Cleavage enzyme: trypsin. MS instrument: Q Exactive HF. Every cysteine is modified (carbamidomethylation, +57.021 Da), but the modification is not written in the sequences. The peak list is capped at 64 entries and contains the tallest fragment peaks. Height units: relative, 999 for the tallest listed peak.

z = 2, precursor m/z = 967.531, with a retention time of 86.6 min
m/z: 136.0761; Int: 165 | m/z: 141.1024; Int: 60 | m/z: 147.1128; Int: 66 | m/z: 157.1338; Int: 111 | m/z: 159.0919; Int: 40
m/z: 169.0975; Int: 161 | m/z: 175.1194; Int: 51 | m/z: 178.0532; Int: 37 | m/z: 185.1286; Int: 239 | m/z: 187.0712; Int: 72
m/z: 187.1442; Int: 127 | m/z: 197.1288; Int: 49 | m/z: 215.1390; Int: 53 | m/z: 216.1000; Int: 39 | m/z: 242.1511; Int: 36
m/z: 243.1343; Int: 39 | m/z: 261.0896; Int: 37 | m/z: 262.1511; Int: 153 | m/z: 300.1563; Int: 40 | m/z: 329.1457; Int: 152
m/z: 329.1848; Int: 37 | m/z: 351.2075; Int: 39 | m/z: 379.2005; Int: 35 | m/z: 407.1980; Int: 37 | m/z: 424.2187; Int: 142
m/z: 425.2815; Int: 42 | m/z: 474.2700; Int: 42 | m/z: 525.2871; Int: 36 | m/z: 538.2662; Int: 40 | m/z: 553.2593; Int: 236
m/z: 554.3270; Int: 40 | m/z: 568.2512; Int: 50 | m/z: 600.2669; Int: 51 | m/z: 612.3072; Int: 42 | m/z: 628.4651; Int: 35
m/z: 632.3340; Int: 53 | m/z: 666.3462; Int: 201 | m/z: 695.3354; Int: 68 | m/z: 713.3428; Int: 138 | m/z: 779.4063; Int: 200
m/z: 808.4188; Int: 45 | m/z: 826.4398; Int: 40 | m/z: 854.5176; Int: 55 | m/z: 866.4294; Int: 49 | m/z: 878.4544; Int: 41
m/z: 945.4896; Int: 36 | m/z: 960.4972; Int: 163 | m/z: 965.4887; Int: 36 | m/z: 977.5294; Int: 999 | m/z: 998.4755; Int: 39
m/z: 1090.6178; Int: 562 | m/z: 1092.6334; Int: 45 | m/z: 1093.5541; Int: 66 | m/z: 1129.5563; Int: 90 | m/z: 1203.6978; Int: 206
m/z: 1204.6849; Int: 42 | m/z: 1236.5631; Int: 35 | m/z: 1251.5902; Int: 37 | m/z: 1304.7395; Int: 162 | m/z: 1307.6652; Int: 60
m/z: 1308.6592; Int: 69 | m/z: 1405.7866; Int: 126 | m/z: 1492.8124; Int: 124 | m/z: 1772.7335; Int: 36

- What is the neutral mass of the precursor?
  It is 1933.047 Da, since (m/z − 1.00728) × 2 gives that value.

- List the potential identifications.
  {"IAAGESTTILPTLLENYK": 0.99}

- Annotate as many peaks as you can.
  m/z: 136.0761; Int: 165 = Y immonium | m/z: 141.1024; Int: 60 = none | m/z: 147.1128; Int: 66 = y1 | m/z: 157.1338; Int: 111 = a2 | m/z: 159.0919; Int: 40 = none
m/z: 169.0975; Int: 161 = none | m/z: 175.1194; Int: 51 = none | m/z: 178.0532; Int: 37 = none | m/z: 185.1286; Int: 239 = b2 | m/z: 187.0712; Int: 72 = internal GE
m/z: 187.1442; Int: 127 = internal TI-CO | m/z: 197.1288; Int: 49 = internal TI-H2O | m/z: 215.1390; Int: 53 = internal TI | m/z: 216.1000; Int: 39 = none | m/z: 242.1511; Int: 36 = none
m/z: 243.1343; Int: 39 = internal LE | m/z: 261.0896; Int: 37 = none | m/z: 262.1511; Int: 153 = none | m/z: 300.1563; Int: 40 = none | m/z: 329.1457; Int: 152 = internal AAGE
m/z: 329.1848; Int: 37 = none | m/z: 351.2075; Int: 39 = none | m/z: 379.2005; Int: 35 = none | m/z: 407.1980; Int: 37 = none | m/z: 424.2187; Int: 142 = y3
m/z: 425.2815; Int: 42 = none | m/z: 474.2700; Int: 42 = none | m/z: 525.2871; Int: 36 = none | m/z: 538.2662; Int: 40 = none | m/z: 553.2593; Int: 236 = y4
m/z: 554.3270; Int: 40 = none | m/z: 568.2512; Int: 50 = none | m/z: 600.2669; Int: 51 = none | m/z: 612.3072; Int: 42 = none | m/z: 628.4651; Int: 35 = none
m/z: 632.3340; Int: 53 = none | m/z: 666.3462; Int: 201 = y5 | m/z: 695.3354; Int: 68 = none | m/z: 713.3428; Int: 138 = b8-H2O | m/z: 779.4063; Int: 200 = none
m/z: 808.4188; Int: 45 = none | m/z: 826.4398; Int: 40 = none | m/z: 854.5176; Int: 55 = none | m/z: 866.4294; Int: 49 = none | m/z: 878.4544; Int: 41 = none
m/z: 945.4896; Int: 36 = none | m/z: 960.4972; Int: 163 = y8-NH3 | m/z: 965.4887; Int: 36 = none | m/z: 977.5294; Int: 999 = y8 | m/z: 998.4755; Int: 39 = none
m/z: 1090.6178; Int: 562 = y9 | m/z: 1092.6334; Int: 45 = none | m/z: 1093.5541; Int: 66 = none | m/z: 1129.5563; Int: 90 = none | m/z: 1203.6978; Int: 206 = y10
m/z: 1204.6849; Int: 42 = none | m/z: 1236.5631; Int: 35 = none | m/z: 1251.5902; Int: 37 = none | m/z: 1304.7395; Int: 162 = y11 | m/z: 1307.6652; Int: 60 = none
m/z: 1308.6592; Int: 69 = none | m/z: 1405.7866; Int: 126 = y12 | m/z: 1492.8124; Int: 124 = y13 | m/z: 1772.7335; Int: 36 = none

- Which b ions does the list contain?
  b2.

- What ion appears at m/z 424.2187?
  Assignment for m/z 424.2187: y3, i.e. the last 3 residues (NYK), charge 1+.